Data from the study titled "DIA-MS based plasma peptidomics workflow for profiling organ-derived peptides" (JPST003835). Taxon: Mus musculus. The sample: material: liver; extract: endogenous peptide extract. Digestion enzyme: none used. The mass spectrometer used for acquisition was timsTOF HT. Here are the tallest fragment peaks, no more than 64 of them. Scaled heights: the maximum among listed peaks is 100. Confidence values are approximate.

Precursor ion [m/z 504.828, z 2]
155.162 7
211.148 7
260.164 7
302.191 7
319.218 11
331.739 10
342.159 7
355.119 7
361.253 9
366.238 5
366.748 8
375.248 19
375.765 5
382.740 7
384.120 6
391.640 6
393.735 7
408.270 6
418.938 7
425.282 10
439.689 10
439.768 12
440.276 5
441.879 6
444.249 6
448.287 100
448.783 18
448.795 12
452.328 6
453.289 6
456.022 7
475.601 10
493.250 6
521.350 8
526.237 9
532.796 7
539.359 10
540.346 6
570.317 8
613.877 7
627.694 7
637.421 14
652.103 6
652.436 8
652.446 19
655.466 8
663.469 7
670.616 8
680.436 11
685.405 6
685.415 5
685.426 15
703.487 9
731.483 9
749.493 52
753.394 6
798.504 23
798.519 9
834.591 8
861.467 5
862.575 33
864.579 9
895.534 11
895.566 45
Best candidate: IPLKISPLQ [confident, 99%]
Mods: none
Molecular formula: C48H85N11O12
Calculated mass: 1007.6379 Da
Explained intensity: 47%
Cleavages seen: 8 of 8
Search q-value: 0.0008
Taxon: Mus musculus
Observed mass: 1007.641 Da
Order taken from the database: none
Peak annotations:
y2	260.164
b7-H2O²⁺	366.238
b7²⁺	375.248
y8-NH3²⁺	439.768
y4	444.249
y8²⁺	448.287
b4	452.328
internal PLKIS	539.359
b6	652.436
y6	685.426
b7-H2O	731.483
b7	749.493
y7	798.504
b8	862.575
y8	895.566